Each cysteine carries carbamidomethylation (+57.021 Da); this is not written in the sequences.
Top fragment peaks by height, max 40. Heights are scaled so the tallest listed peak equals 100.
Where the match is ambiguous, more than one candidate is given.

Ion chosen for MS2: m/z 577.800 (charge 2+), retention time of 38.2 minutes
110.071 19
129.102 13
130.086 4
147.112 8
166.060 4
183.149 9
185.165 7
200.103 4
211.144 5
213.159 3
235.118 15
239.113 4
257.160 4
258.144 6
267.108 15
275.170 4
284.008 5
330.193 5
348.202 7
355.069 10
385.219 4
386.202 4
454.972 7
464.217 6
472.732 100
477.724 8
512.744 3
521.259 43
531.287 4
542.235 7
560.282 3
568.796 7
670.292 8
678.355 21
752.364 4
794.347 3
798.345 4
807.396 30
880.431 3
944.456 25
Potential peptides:
- LPHEFQQQK (0.99)
Modifications: none | Formula: C52H79N15O15 | Calculated monoisotopic mass: 1153.5880 Da | Intensity explained: 85% | Backbone bonds with an ion: 8 of 8 | Taxon: Homo sapiens | Residues whose order the peaks leave open: none
Peak assignments: 110.071: immonium H, 129.102: y1-H2O, 130.086: y1-NH3, 147.112: y1, 183.149: a2, 211.144: b2, 235.118: int. PH, 239.113: int. HE-CO, 257.160: y2-H2O, 258.144: y2-NH3, 267.108: int. HE, 275.170: y2, 330.193: b3-H2O, 348.202: b3, 385.219: y3-H2O, 386.202: y3-NH3, 464.217: y7-NH3++, 472.732: y7++, 512.744: y8-NH3++, 521.259: y8++, 531.287: y4, 542.235: int. HEFQ, 568.796: precursor-H2O++, 678.355: y5, 752.364: b6, 807.396: y6, 880.431: b7, 944.456: y7

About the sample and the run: The biological source of the sample is Homo sapiens. Fragmentation by HCD.